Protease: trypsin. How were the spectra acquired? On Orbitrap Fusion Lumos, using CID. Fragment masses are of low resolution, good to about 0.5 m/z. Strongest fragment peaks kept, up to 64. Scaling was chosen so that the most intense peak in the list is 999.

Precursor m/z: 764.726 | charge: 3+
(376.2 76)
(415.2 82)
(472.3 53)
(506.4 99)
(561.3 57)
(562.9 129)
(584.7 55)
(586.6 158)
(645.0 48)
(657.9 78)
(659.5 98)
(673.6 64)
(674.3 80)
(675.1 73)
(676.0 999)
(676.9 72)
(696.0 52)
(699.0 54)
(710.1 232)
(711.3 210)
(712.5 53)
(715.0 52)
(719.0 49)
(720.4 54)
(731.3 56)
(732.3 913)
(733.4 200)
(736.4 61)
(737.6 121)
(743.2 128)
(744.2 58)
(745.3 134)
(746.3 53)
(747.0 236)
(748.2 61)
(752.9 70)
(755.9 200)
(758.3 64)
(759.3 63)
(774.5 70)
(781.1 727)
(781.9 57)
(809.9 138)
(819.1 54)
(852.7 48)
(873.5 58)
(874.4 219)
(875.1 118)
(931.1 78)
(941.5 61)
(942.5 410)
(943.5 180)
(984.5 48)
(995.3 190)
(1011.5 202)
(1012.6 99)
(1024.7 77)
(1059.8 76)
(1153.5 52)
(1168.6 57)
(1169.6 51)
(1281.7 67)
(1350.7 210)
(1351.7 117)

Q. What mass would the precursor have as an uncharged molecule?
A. Evaluating 3 × (m/z − 1.00728) gives 2291.156 Da.

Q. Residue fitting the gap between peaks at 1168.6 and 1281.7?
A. Gap 113.1: leucine or isoleucine (L/I), residue mass 113.1.

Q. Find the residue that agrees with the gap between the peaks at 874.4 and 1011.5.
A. The gap equals 137.1 and corresponds to histidine (H), which has a residue mass of 137.1.

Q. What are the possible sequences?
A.
1. (tmt)-AQSTDPLPELHEALQEER: 99%

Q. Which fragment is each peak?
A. 415.2 -> y3-18 or b6(2+); 506.4 -> y8(2+); 561.3 -> y4; 562.9 -> y9(2+); 674.3 -> y5; 676.0 -> y11(2+); 710.1 -> b11(2+); 732.3 -> b5 or y12(2+); 745.3 -> y6; 746.3 -> y6 isotope; 774.5 -> b12(2+); 781.1 -> y13(2+); 809.9 -> b13(2+); 874.4 -> y7; 942.5 -> b7; 943.5 -> b7 isotope; 995.3 -> b16(2+); 1011.5 -> y8; 1012.6 -> y8 isotope; 1168.6 -> b9; 1169.6 -> b9 isotope; 1281.7 -> b10; 1350.7 -> y11; 1351.7 -> y11 isotope

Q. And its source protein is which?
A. Nesprin-2 (Syne2, A0A8I5ZNW6), residues 5829 to 5846.